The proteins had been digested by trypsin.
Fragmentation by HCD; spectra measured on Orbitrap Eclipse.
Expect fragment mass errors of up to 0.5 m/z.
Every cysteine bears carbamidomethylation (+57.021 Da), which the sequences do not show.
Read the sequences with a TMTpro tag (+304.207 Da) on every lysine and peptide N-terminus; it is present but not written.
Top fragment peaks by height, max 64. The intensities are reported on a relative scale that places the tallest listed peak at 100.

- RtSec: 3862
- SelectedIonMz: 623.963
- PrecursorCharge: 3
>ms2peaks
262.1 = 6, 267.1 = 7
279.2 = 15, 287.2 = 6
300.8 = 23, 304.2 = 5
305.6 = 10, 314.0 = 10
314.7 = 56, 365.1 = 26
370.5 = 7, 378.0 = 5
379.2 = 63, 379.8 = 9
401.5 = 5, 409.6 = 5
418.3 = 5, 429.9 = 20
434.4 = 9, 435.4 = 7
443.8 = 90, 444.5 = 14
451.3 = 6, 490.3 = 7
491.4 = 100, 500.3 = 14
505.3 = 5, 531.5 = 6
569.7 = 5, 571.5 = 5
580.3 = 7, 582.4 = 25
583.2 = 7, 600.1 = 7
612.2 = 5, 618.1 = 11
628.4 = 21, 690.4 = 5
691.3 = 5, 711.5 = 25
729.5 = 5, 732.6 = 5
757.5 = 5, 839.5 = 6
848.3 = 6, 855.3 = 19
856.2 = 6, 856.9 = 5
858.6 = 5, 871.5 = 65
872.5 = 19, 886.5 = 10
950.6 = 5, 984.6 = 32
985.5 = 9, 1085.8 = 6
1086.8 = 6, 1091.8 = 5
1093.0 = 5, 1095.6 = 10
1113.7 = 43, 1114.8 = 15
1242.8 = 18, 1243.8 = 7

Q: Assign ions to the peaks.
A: y2 = 279.2, b3++ = 314.7, b4++ = 379.2, y3-NH3 = 418.3, b5++ = 443.8, b2 = 491.4, b6++ = 500.3, b7-H2O++ = 571.5, b7++ = 580.3, y4 = 582.4, y4 isotope = 583.2, precursor-H2O+++ = 618.1, b3 = 628.4, y10++ = 690.4, y5 = 711.5, a4 = 729.5, b4 = 757.5, y6 = 871.5, y6 isotope = 872.5, b5 = 886.5, y7 = 984.6, y7 isotope = 985.5, y8-H2O = 1095.6, y8 = 1113.7, y8 isotope = 1114.8, y9 = 1242.8, y9 isotope = 1243.8

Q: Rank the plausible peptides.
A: ADHEELCEFRPY, 99%

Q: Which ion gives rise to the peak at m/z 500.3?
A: The annotation at m/z 500.3 is b6++, which stands for the first 6 residues (ADHEEL), charge 2+.